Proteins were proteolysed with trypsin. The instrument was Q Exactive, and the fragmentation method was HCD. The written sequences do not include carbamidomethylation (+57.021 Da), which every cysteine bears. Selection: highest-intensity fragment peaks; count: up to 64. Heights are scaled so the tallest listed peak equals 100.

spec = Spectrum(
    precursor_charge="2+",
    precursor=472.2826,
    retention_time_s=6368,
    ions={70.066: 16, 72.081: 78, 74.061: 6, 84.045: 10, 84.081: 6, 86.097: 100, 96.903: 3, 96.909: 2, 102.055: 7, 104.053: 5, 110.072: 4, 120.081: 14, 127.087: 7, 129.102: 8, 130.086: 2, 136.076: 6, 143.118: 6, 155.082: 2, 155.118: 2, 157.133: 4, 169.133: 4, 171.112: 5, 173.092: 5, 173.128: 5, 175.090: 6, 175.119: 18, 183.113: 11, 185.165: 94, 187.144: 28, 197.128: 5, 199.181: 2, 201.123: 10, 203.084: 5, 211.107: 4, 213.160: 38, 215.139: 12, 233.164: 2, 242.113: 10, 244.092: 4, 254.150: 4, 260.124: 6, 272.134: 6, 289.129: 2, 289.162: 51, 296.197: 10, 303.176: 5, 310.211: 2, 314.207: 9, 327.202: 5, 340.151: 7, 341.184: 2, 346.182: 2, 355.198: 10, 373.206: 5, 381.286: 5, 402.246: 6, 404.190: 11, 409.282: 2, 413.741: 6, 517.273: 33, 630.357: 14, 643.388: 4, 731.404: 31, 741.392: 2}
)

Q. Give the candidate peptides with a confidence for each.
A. IVTLDVQR [high, 99%]

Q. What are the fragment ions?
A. 86.097 (Imm-L/I) | 185.165 (a(2)) | 72.081 (Imm-V) | 213.160 (b(2)) | 517.273 (y(4)) | 731.404 (y(6)) | 187.144 (internal TL-CO) | 175.119 (y(1)) | 630.357 (y(5)) | 215.139 (internal TL) | 183.113 (internal VT-H2O) | 201.123 (internal VT) | 296.197 (b(3)-H2O) | 84.045 (Imm-Q-NH3) | 314.207 (b(3)) | 74.061 (Imm-T) | 402.246 (y(3)) | 197.128 (internal TL-H2O) | 173.128 (internal VT-CO) | 303.176 (y(2)) | 409.282 (b(4)-H2O)

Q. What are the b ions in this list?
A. b2 and b3.

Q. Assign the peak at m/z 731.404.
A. It is y(6) at m/z 731.404: the last 6 residues (TLDVQR), charge 1+.

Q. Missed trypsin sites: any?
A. It has none.

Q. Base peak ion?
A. m/z 86.097 is Imm-L/I: the immonium ion of leucine or isoleucine.